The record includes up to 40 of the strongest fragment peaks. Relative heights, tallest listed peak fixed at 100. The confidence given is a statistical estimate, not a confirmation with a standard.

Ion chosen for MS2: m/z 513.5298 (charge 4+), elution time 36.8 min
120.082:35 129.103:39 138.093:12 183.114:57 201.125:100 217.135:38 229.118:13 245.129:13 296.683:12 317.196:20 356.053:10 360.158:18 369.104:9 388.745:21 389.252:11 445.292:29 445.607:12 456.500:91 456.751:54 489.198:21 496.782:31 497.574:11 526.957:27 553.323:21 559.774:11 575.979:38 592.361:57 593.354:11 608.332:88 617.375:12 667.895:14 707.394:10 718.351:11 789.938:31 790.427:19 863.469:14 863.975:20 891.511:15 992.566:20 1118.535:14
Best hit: EVPFDETKITDAIFKAAR
Match confidence: confident, 99%
PTMs: none
Precursor mass error: +8.1 ppm
Explained intensity: 80%
Order not fixed by the main ion series: E1-V2, D5-E6, A12-I13, A16-R18
What each peak is: 120.082: immonium F, 201.125: a2, 217.135: int. PF-CO, 229.118: b2, 245.129: int. PF, 296.683: y5^2, 317.196: y3, 360.158: int. PFD, 388.745: y7^2, 445.292: y4, 445.607: y12^3, 456.500: y16^4, 456.751: y16^4 iso1, 489.198: int. PFDE, 496.782: y9^2, 526.957: y14^3, 553.323: y10^2, 575.979: y15^3, 592.361: y5, 608.332: y16^3, 617.375: y11^2, 667.895: y12^2, 718.351: int. PFDETK, 789.938: y14^2, 863.469: y15^2, 863.975: y15^2 iso1, 891.511: y8, 992.566: y9

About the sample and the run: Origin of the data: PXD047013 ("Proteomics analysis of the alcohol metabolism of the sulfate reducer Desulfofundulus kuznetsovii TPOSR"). The sample was taken from Desulfofundulus sp. TPOSR. Conditions of this sample: strain: TPOSR (DSM 110707); genome: GCF_011393055.1; material: cells; treatment: methanol (20 mM) as electron donor; time: mid-exponential phase. The digestion used trypsin. Acquired on Orbitrap Exploris 480 with HCD.